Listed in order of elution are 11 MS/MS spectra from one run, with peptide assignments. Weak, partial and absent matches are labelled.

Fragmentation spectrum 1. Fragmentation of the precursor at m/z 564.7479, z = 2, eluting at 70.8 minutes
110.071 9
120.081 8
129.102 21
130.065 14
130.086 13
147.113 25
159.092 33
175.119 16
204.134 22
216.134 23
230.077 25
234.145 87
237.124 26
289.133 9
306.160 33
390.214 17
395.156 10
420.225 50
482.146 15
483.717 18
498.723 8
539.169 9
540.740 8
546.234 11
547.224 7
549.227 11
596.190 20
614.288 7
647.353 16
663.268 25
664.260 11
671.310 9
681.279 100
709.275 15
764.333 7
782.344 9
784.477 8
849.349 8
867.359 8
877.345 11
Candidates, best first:
#1 DNVEGGIWSK with an aluminium ion in place of three protons (+23.958 Da) (unlocalised) (90%)
Annotation:
110.071 9 unassigned
120.081 8 unassigned
129.102 21 y1-H2O
130.065 14 unassigned
130.086 13 y1-NH3
147.113 25 y1
159.092 33 imm(W)
175.119 16 unassigned
204.134 22 unassigned
216.134 23 y2-H2O
230.077 25 b2
234.145 87 y2
237.124 26 unassigned
289.133 9 unassigned
306.160 33 unassigned
390.214 17 unassigned
395.156 10 unassigned
420.225 50 y3
482.146 15 b4
483.717 18 unassigned
498.723 8 y9-NH3++
539.169 9 b5
540.740 8 unassigned
546.234 11 unassigned
547.224 7 unassigned
549.227 11 unassigned
596.190 20 b6
614.288 7 unassigned
647.353 16 y6
663.268 25 unassigned
664.260 11 unassigned
671.310 9 unassigned
681.279 100 a7
709.275 15 b7
764.333 7 unassigned
782.344 9 y7-H2O
784.477 8 unassigned
849.349 8 unassigned
867.359 8 unassigned
877.345 11 b8-H2O

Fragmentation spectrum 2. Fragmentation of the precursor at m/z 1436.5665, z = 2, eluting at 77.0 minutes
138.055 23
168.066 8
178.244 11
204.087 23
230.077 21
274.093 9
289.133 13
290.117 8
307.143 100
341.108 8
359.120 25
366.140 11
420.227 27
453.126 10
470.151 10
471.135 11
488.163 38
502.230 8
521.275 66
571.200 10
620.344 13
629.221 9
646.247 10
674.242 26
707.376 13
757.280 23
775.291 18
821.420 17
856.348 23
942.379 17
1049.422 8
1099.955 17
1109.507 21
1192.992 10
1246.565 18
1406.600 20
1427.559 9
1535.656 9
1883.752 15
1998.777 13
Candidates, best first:
#1 N(deam)NEEWTVDSC(cam)TEC(cam)HC(cam)QNSVTIC(cam)K (80%)
#2 NN(deam)EEWTVDSC(cam)TEC(cam)HC(cam)QNSVTIC(cam)K (20%)
Annotation under the best match:
138.055 23 unassigned
168.066 8 unassigned
178.244 11 unassigned
204.087 23 unassigned
230.077 21 b2
274.093 9 unassigned
289.133 13 y2-H2O
290.117 8 y2-NH3
307.143 100 y2
341.108 8 b3-H2O
359.120 25 b3
366.140 11 unassigned
420.227 27 y3
453.126 10 unassigned
470.151 10 b4-H2O
471.135 11 b4-NH3
488.163 38 b4
502.230 8 internal-WTVD
521.275 66 y4
571.200 10 unassigned
620.344 13 y5
629.221 9 unassigned
646.247 10 a5
674.242 26 b5
707.376 13 y6
757.280 23 b6-H2O
775.291 18 b6
821.420 17 y7
856.348 23 b7-H2O
942.379 17 y15++
1049.422 8 y17++
1099.955 17 y18++
1109.507 21 y9
1192.992 10 y19++
1246.565 18 y10
1406.600 20 y11
1427.559 9 precursor-H2O++
1535.656 9 unassigned
1883.752 15 y15
1998.777 13 y16

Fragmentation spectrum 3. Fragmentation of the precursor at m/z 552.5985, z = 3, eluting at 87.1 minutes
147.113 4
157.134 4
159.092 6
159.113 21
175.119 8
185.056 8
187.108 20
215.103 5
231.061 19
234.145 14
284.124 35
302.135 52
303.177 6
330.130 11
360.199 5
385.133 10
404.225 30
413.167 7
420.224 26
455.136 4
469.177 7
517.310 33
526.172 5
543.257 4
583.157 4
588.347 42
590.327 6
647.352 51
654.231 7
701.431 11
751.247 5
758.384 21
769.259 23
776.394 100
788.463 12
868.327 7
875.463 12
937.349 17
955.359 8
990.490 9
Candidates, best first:
#1 SVEDAQDVSLALTQR with an aluminium ion in place of three protons (+23.958 Da); the site is not settled (90%)
Annotation:
147.113 4 unassigned
157.134 4 unassigned
159.092 6 unassigned
159.113 21 a2
175.119 8 y1
185.056 8 unassigned
187.108 20 b2
215.103 5 unassigned
231.061 19 unassigned
234.145 14 unassigned
284.124 35 internal-DVS-H2O
302.135 52 internal-DVS
303.177 6 y2
330.130 11 unassigned
360.199 5 unassigned
385.133 10 unassigned
404.225 30 y3
413.167 7 unassigned
420.224 26 unassigned
455.136 4 b4
469.177 7 unassigned
517.310 33 y4
526.172 5 b5
543.257 4 unassigned
583.157 4 unassigned
588.347 42 y5
590.327 6 unassigned
647.352 51 unassigned
654.231 7 b6
701.431 11 y6
751.247 5 b7-H2O
758.384 21 unassigned
769.259 23 b7
776.394 100 unassigned
788.463 12 y7
868.327 7 b8
875.463 12 unassigned
937.349 17 b9-H2O
955.359 8 b9
990.490 9 unassigned

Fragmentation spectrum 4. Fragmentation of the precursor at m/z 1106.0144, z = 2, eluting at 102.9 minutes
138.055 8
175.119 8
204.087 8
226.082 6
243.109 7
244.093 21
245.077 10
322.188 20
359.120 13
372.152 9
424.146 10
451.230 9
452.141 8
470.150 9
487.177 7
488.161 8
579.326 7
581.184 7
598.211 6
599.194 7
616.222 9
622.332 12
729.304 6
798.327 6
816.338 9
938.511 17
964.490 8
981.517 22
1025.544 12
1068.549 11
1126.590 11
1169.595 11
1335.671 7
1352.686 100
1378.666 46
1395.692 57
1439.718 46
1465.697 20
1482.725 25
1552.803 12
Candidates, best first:
#1 GANEDELSPETSPYVK(carb)EFR (85%)
#2 another sequence or form (15%)
Error: +0.7 ppm; Cleavages seen: 13 of 18; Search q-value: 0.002
Annotation:
138.055 8 unassigned
175.119 8 y1
204.087 8 unassigned
226.082 6 b3-NH3
243.109 7 b3
244.093 21 internal-NE
245.077 10 internal-ED
322.188 20 y2
359.120 13 internal-NED
372.152 9 b4
424.146 10 unassigned
451.230 9 y3
452.141 8 unassigned
470.150 9 b5-NH3
487.177 7 b5
488.161 8 internal-NEDE
579.326 7 unassigned
581.184 7 unassigned
598.211 6 b6-H2O
599.194 7 b6-NH3
616.222 9 b6
622.332 12 y4
729.304 6 b7
798.327 6 b8-H2O
816.338 9 b8
938.511 17 unassigned
964.490 8 y7-NH3
981.517 22 y7
1025.544 12 unassigned
1068.549 11 y8
1126.590 11 unassigned
1169.595 11 y9
1335.671 7 unassigned
1352.686 100 unassigned
1378.666 46 y11-NH3
1395.692 57 y11
1439.718 46 unassigned
1465.697 20 y12-NH3
1482.725 25 y12
1552.803 12 unassigned

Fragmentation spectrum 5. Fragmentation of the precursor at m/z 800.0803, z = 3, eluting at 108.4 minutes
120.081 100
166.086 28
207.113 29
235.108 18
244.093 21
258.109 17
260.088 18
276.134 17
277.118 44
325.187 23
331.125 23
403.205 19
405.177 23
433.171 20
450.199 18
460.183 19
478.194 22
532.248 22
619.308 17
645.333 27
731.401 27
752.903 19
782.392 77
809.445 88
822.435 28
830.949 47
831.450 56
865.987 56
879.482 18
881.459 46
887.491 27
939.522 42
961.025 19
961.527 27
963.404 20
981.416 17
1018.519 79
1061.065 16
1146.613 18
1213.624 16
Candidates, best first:
#1 FSDGAFLGVTTLK(carb)HVHLENNR (20%)
#2 (carb)-FSDGAFLGVTTLKHVHLENNR (10%)
#3 another sequence or form (70%)
Annotation under the best match:
120.081 100 imm(F)
166.086 28 unassigned
207.113 29 a2
235.108 18 b2
244.093 21 internal-EN
258.109 17 unassigned
260.088 18 internal-SDG
276.134 17 internal-GAF
277.118 44 unassigned
325.187 23 unassigned
331.125 23 internal-SDGA
403.205 19 y3
405.177 23 unassigned
433.171 20 unassigned
450.199 18 a5
460.183 19 b5-H2O
478.194 22 b5
532.248 22 y4
619.308 17 unassigned
645.333 27 y5
731.401 27 unassigned
752.903 19 y12++
782.392 77 y6
809.445 88 unassigned
822.435 28 y14-NH3++
830.949 47 y14++
831.450 56 y14++ M+1
865.987 56 unassigned
879.482 18 unassigned
881.459 46 y7
887.491 27 y15++
939.522 42 unassigned
961.025 19 y16++
961.527 27 y16++ M+1
963.404 20 unassigned
981.416 17 unassigned
1018.519 79 y8
1061.065 16 unassigned
1146.613 18 unassigned
1213.624 16 unassigned

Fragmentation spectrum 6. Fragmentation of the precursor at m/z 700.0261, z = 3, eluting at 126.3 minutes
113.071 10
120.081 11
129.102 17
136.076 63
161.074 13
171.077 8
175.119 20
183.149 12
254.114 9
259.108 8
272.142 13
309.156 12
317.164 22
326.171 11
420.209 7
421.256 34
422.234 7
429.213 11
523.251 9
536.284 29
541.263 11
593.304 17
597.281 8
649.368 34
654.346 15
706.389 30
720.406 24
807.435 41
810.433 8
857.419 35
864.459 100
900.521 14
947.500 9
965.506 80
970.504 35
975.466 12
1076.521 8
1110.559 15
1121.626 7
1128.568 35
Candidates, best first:
#1 (cam)-MKPLDGSALYTGSALDFVR (60%)
#2 MK(cam)PLDGSALYTGSALDFVR (10%)
#3 M(cam)KPLDGSALYTGSALDFVR (5%)
#4 another sequence or form (25%)
Annotation under the best match:
113.071 10 unassigned
120.081 11 imm(F)
129.102 17 unassigned
136.076 63 imm(Y)
161.074 13 a1
171.077 8 unassigned
175.119 20 y1
183.149 12 unassigned
254.114 9 unassigned
259.108 8 unassigned
272.142 13 unassigned
309.156 12 unassigned
317.164 22 b2
326.171 11 internal-PLD
420.209 7 b8-H2O++
421.256 34 y3
422.234 7 unassigned
429.213 11 b8++
523.251 9 unassigned
536.284 29 y4
541.263 11 internal-PLDGSA
593.304 17 unassigned
597.281 8 unassigned
649.368 34 y5
654.346 15 unassigned
706.389 30 unassigned
720.406 24 y6
807.435 41 y7
810.433 8 unassigned
857.419 35 b8
864.459 100 y8
900.521 14 unassigned
947.500 9 y9-H2O
965.506 80 y9
970.504 35 b9
975.466 12 unassigned
1076.521 8 unassigned
1110.559 15 y10-H2O
1121.626 7 unassigned
1128.568 35 y10

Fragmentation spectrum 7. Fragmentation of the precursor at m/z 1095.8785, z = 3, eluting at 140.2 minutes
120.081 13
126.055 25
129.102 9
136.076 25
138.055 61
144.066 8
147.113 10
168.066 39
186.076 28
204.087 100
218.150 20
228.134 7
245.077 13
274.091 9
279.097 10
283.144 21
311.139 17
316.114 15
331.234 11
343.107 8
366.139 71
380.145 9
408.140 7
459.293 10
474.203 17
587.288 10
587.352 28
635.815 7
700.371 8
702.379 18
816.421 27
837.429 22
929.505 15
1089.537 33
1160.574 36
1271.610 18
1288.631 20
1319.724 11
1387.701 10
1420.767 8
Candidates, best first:
#1 FYYLIHPTK(carb)LTYDEAVQAC(cam)LNDGAQIAK (90%)
Error: -1.2 ppm; Cleavages seen: 19 of 27; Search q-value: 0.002
Annotation:
120.081 13 imm(F)
126.055 25 unassigned
129.102 9 y1-H2O
136.076 25 imm(Y)
138.055 61 unassigned
144.066 8 unassigned
147.113 10 y1
168.066 39 unassigned
186.076 28 unassigned
204.087 100 unassigned
218.150 20 y2
228.134 7 internal-VQ
245.077 13 internal-DE
274.091 9 unassigned
279.097 10 internal-YD
283.144 21 a2
311.139 17 b2
316.114 15 internal-DEA
331.234 11 y3
343.107 8 unassigned
366.139 71 unassigned
380.145 9 internal-TYD
408.140 7 internal-YDE
459.293 10 y4
474.203 17 b3
587.288 10 b4
587.352 28 y6
635.815 7 y12-H2O++
700.371 8 b5
702.379 18 y7
816.421 27 y8
837.429 22 b6
929.505 15 y9
1089.537 33 y10
1160.574 36 y11
1271.610 18 y12-NH3
1288.631 20 y12
1319.724 11 b10
1387.701 10 y13
1420.767 8 b11

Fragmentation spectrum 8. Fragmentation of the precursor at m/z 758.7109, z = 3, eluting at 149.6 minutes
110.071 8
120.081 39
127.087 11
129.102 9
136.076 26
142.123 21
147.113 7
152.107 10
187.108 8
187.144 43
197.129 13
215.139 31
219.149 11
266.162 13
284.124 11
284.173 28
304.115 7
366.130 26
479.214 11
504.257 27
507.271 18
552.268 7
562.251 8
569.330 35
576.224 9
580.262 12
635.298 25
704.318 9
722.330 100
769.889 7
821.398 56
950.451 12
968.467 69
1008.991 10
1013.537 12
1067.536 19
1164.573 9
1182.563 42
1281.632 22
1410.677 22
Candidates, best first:
#1 LTSDYLK(carb)EVDVFVSMGYHK (85%)
#2 another sequence or form (15%)
Error: +3.1 ppm; Cleavages seen: 13 of 18
Annotation:
110.071 8 imm(H)
120.081 39 imm(F)
127.087 11 unassigned
129.102 9 y1-H2O
136.076 26 imm(Y)
142.123 21 unassigned
147.113 7 y1
152.107 10 unassigned
187.108 8 internal-VS
187.144 43 a2
197.129 13 b2-H2O
215.139 31 b2
219.149 11 unassigned
266.162 13 y2-H2O
284.124 11 unassigned
284.173 28 y2
304.115 7 internal-TSD
366.130 26 internal-SDY
479.214 11 internal-SDYL
504.257 27 y4
507.271 18 unassigned
552.268 7 a5
562.251 8 b5-H2O
569.330 35 unassigned
576.224 9 unassigned
580.262 12 b5
635.298 25 y5
704.318 9 y6-H2O
722.330 100 y6
769.889 7 unassigned
821.398 56 y7
950.451 12 y8-H2O
968.467 69 y8
1008.991 10 unassigned
1013.537 12 unassigned
1067.536 19 y9
1164.573 9 unassigned
1182.563 42 y10
1281.632 22 y11
1410.677 22 y12

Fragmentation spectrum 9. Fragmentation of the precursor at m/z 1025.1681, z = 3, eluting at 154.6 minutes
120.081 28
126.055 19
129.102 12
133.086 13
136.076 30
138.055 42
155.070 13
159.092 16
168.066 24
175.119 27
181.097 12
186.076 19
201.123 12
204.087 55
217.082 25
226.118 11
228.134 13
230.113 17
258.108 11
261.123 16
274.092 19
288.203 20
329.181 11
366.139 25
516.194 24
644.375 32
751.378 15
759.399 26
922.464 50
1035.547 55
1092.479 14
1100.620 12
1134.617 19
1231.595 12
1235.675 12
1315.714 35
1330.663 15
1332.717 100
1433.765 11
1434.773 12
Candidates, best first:
#1 SELSGN(deam)FEQVIVGM(ox)MTPTVLYDVQELR with an M+1 precursor (70%)
#2 SELSGNFEQ(deam)VIVGM(ox)MTPTVLYDVQELR with an M+1 precursor (20%)
Annotation under the best match:
120.081 28 imm(F)
126.055 19 unassigned
129.102 12 unassigned
133.086 13 unassigned
136.076 30 imm(Y)
138.055 42 unassigned
155.070 13 unassigned
159.092 16 unassigned
168.066 24 unassigned
175.119 27 y1
181.097 12 unassigned
186.076 19 unassigned
201.123 12 internal-LS
204.087 55 unassigned
217.082 25 b2
226.118 11 unassigned
228.134 13 internal-QV
230.113 17 internal-EQ-CO
258.108 11 internal-EQ
261.123 16 unassigned
274.092 19 unassigned
288.203 20 y2
329.181 11 unassigned
366.139 25 unassigned
516.194 24 unassigned
644.375 32 y5
751.378 15 unassigned
759.399 26 y6
922.464 50 y7
1035.547 55 y8
1092.479 14 b10
1100.620 12 unassigned
1134.617 19 y9
1231.595 12 unassigned
1235.675 12 y10
1315.714 35 unassigned
1330.663 15 unassigned
1332.717 100 y11
1433.765 11 y12
1434.773 12 y12 M+1

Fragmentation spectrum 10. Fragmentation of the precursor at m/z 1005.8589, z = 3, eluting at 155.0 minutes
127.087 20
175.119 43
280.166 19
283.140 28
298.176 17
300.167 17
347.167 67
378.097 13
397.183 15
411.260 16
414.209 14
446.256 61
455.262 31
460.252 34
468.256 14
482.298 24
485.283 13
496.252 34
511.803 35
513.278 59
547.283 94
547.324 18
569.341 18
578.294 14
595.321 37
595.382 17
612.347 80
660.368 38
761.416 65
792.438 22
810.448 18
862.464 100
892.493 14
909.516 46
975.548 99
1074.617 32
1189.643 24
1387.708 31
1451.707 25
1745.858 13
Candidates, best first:
#1 (carb)-KQNVVPTVLALGSDVDM(ox)DVLTTLSLGDR (75%)
#2 K(carb)QNVVPTVLALGSDVDM(ox)DVLTTLSLGDR (15%)
Annotation under the best match:
127.087 20 unassigned
175.119 43 y1
280.166 19 internal-VPT-H2O
283.140 28 b2-NH3
298.176 17 internal-VPT
300.167 17 b2
347.167 67 y3
378.097 13 internal-DM(ox)D
397.183 15 b3-NH3
411.260 16 internal-PTVL
414.209 14 b3
446.256 61 b8-H2O++
455.262 31 b8++
460.252 34 y4
468.256 14 unassigned
482.298 24 internal-PTVLA
485.283 13 a4
496.252 34 b4-NH3
511.803 35 b9++
513.278 59 b4
547.283 94 y5
547.324 18 b10++
569.341 18 unassigned
578.294 14 unassigned
595.321 37 y11++
595.382 17 internal-PTVLAL
612.347 80 b5
660.368 38 y6
761.416 65 y7
792.438 22 b7-H2O
810.448 18 b7
862.464 100 y8
892.493 14 b8-NH3
909.516 46 b8
975.548 99 y9
1074.617 32 y10
1189.643 24 y11
1387.708 31 y13-CH4SO
1451.707 25 y13
1745.858 13 y17-CH4SO

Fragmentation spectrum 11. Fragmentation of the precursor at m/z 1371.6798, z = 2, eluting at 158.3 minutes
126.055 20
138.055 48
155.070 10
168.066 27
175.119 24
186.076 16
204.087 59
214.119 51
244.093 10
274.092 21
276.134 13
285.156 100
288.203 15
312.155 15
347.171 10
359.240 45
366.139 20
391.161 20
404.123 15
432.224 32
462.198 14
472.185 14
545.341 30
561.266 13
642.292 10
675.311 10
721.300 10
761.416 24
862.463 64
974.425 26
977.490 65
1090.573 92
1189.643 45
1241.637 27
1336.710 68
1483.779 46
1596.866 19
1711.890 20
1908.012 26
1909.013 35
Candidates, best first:
#1 (carb)-AVAFQDC(cam)PVDLFFVLDTSESVALR (85%)
#2 another sequence or form (15%)
Error: +2.9 ppm; Cleavages seen: 18 of 23; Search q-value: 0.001
Annotation:
126.055 20 unassigned
138.055 48 unassigned
155.070 10 unassigned
168.066 27 unassigned
175.119 24 y1
186.076 16 unassigned
204.087 59 unassigned
214.119 51 b2
244.093 10 internal-QD
274.092 21 unassigned
276.134 13 internal-FQ
285.156 100 b3
288.203 15 y2
312.155 15 internal-PVD
347.171 10 internal-AFQ
359.240 45 y3
366.139 20 unassigned
391.161 20 internal-FQD
404.123 15 internal-QDC(cam)
432.224 32 b4
462.198 14 internal-AFQD
472.185 14 internal-DC(cam)PV
545.341 30 y5
561.266 13 unassigned
642.292 10 unassigned
675.311 10 b6
721.300 10 unassigned
761.416 24 y7
862.463 64 y8
974.425 26 unassigned
977.490 65 y9
1090.573 92 y10
1189.643 45 y11
1241.637 27 unassigned
1336.710 68 y12
1483.779 46 y13
1596.866 19 y14
1711.890 20 y15
1908.012 26 y17
1909.013 35 y17 M+1

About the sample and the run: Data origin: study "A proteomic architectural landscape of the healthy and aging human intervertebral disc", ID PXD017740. The sample material stems from Homo sapiens. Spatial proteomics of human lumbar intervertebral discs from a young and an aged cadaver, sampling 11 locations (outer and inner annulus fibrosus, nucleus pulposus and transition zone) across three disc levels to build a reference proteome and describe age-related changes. Sample details: material: intervertebral disc; extract: 4M guanidine hydrochloride extract, tryptic peptides; fraction: high pH reversed-phase fraction 2. Proteolysis: trypsin. Fragmentation was carried out by HCD, with Orbitrap Fusion Lumos as the instrument.